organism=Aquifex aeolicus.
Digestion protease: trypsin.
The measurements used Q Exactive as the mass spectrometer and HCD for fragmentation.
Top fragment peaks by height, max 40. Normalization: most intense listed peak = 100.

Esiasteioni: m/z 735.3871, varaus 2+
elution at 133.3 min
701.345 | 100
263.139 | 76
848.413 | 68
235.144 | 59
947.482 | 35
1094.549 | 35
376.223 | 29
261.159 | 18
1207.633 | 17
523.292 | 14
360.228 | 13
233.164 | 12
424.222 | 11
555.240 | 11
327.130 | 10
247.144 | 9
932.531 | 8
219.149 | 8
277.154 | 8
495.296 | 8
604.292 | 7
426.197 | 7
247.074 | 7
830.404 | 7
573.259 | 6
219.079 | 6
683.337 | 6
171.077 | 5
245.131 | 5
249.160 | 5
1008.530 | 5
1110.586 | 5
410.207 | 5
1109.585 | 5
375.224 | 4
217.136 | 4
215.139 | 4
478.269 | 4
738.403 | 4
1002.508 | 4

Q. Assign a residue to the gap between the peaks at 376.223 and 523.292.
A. gap=147.069; residue=phenylalanine (F); residue mass=147.068

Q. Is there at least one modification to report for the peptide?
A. None to report.

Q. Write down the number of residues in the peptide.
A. It contains 13 residues.

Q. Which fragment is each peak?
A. 701.35 -> y7, 263.14 -> b2, 848.41 -> y8, 235.14 -> a2, 947.48 -> y9, 1094.55 -> y10, 376.22 -> b3, 261.16 -> int LF, 1207.63 -> y11, 523.29 -> b4, 360.23 -> int LFV, 233.16 -> int LF-CO, 424.22 -> int YLF, 555.24 -> int PGGDVE, 327.13 -> int PGGD, 247.14 -> int FV, 219.15 -> int FV-CO, 277.15 -> int YL, 495.30 -> a4, 604.29 -> y6, 426.20 -> int PGGDV, 830.40 -> y8-H2O, 683.34 -> y7-H2O, 245.13 -> b2-H2O, 249.16 -> int YL-CO, 375.22 -> y3

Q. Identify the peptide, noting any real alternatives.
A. VYLFVFPGGDVEK (confidence 99%)